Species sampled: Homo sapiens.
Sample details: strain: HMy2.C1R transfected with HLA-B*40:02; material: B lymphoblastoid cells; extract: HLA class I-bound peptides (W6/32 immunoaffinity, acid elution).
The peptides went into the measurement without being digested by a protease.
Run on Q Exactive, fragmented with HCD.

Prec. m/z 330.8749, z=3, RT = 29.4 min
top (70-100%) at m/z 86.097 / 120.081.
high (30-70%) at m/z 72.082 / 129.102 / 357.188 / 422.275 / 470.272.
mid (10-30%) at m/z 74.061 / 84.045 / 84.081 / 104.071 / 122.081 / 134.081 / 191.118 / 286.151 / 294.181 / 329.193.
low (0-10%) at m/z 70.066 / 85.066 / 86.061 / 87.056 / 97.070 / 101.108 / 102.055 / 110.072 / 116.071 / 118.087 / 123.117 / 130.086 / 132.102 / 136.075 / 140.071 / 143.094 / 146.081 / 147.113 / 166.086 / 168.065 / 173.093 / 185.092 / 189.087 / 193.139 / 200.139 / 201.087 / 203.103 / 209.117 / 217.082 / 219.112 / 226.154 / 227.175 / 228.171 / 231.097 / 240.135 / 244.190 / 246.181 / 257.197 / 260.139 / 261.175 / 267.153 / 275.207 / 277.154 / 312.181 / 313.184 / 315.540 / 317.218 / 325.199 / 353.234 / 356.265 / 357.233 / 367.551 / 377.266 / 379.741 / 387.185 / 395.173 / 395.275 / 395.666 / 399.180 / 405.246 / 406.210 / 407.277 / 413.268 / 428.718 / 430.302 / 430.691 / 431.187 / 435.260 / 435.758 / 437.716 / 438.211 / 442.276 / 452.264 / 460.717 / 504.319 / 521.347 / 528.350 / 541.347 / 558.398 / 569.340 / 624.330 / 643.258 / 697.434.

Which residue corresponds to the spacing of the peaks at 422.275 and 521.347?
The gap comes to 99.072. The residue that fits is valine (V), residue mass 99.068.

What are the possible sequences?
REALVKKF (prob. 99%)

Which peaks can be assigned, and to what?
72.08: immonium V, 84.05: immonium E-H2O, 84.08: immonium K-NH3, 86.10: immonium L/I, 101.11: immonium K, 102.06: immonium E, 120.08: immonium F, 166.09: y1, 173.09: internal EA-CO, 201.09: internal EA, 228.17: internal VK, 257.20: internal KK, 261.18: y4 2+, 277.15: y2-NH3, 286.15: b2, 294.18: y2, 325.20: precursor-NH3 3+, 329.19: a3, 353.23: y6 2+, 356.27: internal VKK, 357.19: b3, 405.25: y3-NH3, 413.27: b7 2+, 422.28: y3, 442.28: a4, 452.26: b4-H2O, 470.27: b4, 504.32: y4-NH3, 521.35: y4, 541.35: a5, 569.34: b5, 697.43: b6

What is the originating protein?
Telomeric repeat-binding factor 2-interacting protein 1 (TERF2IP, Q9NYB0), residues 378 to 385.